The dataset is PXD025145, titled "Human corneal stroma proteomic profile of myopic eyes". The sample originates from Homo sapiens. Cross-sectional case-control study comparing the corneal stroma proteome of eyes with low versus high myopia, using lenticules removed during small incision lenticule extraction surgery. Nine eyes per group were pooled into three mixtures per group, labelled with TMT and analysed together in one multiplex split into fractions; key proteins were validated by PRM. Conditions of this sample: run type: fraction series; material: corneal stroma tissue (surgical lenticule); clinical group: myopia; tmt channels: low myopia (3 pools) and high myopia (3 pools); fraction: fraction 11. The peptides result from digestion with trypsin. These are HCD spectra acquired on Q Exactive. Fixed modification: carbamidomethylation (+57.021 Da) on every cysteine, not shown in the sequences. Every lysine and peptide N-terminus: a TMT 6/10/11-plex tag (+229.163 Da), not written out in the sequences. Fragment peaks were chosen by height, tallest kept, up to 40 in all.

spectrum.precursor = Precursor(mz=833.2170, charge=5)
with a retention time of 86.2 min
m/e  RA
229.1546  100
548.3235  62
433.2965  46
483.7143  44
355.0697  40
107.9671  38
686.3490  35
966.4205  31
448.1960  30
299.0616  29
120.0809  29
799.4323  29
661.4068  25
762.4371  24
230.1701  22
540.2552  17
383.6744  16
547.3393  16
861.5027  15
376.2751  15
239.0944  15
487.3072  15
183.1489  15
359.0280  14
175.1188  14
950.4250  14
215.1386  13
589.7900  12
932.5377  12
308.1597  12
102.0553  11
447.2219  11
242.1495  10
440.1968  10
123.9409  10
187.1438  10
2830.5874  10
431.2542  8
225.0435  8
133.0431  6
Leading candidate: SAM(ox)CAEAIVAGLSVETLEGTTLEVGCSGDMLTIN(deam)GK isolated at M+2 (tentative)
Neutral mass: 4161.049 Da (M+2 peak)
Peak annotations: {"imm(E)": 102.0553, "imm(C(cam))": 133.0431, "tag ion": 230.1701, "int(AGL)": 242.1495, "y1": 376.2751, "y2": 433.2965, "y3": 548.3235, "y4": 661.4068, "b7": 966.4205}